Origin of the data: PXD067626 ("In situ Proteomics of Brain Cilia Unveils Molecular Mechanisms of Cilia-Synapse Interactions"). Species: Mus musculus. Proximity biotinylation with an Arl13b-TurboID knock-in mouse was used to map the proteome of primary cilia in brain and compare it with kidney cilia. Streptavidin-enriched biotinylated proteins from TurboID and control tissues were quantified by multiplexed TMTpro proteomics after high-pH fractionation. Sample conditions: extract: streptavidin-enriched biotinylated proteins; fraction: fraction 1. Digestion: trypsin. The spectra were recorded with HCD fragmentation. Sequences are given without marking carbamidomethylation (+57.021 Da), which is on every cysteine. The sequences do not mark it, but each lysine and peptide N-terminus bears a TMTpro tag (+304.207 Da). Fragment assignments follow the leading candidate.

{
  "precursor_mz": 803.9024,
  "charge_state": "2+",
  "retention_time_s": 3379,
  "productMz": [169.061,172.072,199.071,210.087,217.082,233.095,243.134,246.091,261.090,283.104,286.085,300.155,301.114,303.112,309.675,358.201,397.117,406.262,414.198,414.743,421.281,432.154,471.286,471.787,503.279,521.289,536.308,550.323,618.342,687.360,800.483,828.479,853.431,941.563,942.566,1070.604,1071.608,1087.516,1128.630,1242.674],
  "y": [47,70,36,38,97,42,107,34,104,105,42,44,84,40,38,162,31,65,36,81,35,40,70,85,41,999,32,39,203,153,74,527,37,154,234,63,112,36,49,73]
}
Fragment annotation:
406.262  b1 +T
521.289  b2 +D
618.342  b3 +P
828.479  b5 +PI
941.563  b6 +I
1070.604  b7 +E
217.082  y2-18
503.279  b2-18
800.483  a5
172.072  GN internal
233.095  ME-28 internal
243.134  IE internal
246.091  NM internal
261.090  ME internal
283.104  EGN-18 internal
300.155  IEG internal
301.114  EGN internal
303.112  GNM internal
414.198  IEGN internal
421.281  PPII internal
432.154  EGNM internal
550.323  PPIIE internal
Assignment: TDPPIIEGNMES (0.99)
Mods: only the fixed ones; Error: +1.3 ppm; Matched intensity: 69%; Cleavages seen: 6 of 11; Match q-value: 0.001; Protein match: Contactin-1 (Cntn1, P12960); Residues: 656-667; Neutral mass: 1605.790 Da; Peptide ends: one end was not made by the enzyme